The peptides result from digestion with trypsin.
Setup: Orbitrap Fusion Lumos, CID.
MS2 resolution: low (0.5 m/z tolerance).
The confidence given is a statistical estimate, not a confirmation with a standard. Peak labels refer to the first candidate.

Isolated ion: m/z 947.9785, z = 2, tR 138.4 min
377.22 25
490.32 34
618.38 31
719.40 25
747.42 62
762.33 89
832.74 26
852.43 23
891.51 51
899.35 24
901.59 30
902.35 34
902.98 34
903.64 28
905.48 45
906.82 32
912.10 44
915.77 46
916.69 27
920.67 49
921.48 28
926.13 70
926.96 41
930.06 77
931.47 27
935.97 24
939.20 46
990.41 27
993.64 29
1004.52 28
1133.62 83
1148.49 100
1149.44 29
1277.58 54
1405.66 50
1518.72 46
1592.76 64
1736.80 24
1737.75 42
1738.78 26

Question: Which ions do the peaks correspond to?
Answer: 762.33 is y6, 891.51 is y7, 990.41 is y8, 1148.49 is y10, 1277.58 is y11, 1405.66 is y12, 1518.72 is y13, 377.22 is b1, 490.32 is b2, 618.38 is b3, 747.42 is b4, 905.48 is b6, 1004.52 is b7, 1133.62 is b8, 1592.76 is b12, 719.40 is a4, 939.20 is parent-H2O++, 1149.44 is y10 13C

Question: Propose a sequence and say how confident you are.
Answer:
1. [+229.1629]-FLQEGTVEGC[+57.0215]LEQR	0.99

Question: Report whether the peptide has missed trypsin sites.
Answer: No missed cleavages.

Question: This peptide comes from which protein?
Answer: C2 domain-containing protein 5 (C2cd5, Q7TPS5), residues 440 to 453.